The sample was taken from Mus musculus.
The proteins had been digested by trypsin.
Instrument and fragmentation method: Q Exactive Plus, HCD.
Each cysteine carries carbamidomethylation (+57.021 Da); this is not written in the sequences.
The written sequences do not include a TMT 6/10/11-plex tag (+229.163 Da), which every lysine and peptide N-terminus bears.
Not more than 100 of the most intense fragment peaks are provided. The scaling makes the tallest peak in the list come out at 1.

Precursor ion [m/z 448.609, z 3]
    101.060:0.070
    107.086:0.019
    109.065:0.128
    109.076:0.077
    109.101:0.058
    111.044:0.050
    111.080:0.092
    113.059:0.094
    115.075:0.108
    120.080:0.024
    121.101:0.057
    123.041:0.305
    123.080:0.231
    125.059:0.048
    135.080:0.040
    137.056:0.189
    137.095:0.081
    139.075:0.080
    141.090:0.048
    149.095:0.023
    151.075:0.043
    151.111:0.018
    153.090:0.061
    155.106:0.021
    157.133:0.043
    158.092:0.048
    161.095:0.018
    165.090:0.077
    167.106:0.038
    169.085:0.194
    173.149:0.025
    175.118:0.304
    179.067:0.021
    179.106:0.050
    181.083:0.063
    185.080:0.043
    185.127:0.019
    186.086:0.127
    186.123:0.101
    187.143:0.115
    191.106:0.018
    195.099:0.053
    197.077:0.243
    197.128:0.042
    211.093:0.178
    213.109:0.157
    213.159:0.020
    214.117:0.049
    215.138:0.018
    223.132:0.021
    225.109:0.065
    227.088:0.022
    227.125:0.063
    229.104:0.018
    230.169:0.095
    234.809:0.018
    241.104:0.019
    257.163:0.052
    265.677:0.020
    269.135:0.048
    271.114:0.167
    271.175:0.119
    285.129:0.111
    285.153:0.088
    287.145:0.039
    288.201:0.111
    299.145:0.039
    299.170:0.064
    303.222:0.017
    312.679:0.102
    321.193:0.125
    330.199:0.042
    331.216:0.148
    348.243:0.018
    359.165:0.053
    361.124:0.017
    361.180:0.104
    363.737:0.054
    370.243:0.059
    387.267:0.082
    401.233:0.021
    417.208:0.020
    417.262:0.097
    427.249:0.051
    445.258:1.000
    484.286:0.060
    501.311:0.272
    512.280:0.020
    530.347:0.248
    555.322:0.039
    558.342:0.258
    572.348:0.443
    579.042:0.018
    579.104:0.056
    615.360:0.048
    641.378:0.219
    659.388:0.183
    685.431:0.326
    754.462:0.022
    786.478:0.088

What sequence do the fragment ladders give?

Precursor m/z = 448.609, charge = 3+, neutral mass = 1342.805 Da.

Reading the y ions from the C-terminus, with water plus a proton (19.018) as the start:
y1 175.118: +156.100 = R
y2 288.201: +113.083 = L/I
y3 387.267: +99.066 = V
y4 501.311: +114.044 = N
y5 572.348: +71.037 = A
y6 685.431: +113.083 = L/I
y7 786.478: +101.047 = T
Between the last y ion and the whole peptide (MH+): 557.33 = a gap that this step does not resolve

The b series is read from the N-terminus and starts from a proton (1.007):
b1 331.216: +330.209 = T with the terminal +229.16
b2 445.258: +114.042 = N
b3 558.342: +113.084 = L/I
b4 659.388: +101.046 = T

The peptide comes out as TNITLANVIR, calculated mass 1342.814 Da. The mass differences alone cannot distinguish L from I.

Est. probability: 0.99
Peak identities:
175.118	y(1)
288.201	y(2)
387.267	y(3)
501.311	y(4)
572.348	y(5)
685.431	y(6)
786.478	y(7)
331.216	b(1)
445.258	b(2)
558.342	b(3)
659.388	b(4)
158.092	y(1)-NH3
271.175	y(2)-NH3
370.243	y(3)-NH3
484.286	y(4)-NH3
555.322	y(5)-NH3
427.249	b(2)-H2O
641.378	b(4)-H2O
754.462	b(5)-H2O
303.222	a(1)
417.262	a(2)
530.347	a(3)
157.133	int LA-CO
185.127	int LA
186.086	int AN
186.123	int NV-CO
187.143	int IT-CO
197.128	int IT-H2O
213.159	int VI
214.117	int NV
215.138	int IT
285.153	int ANV
299.170	int LAN
230.169	cleaved tag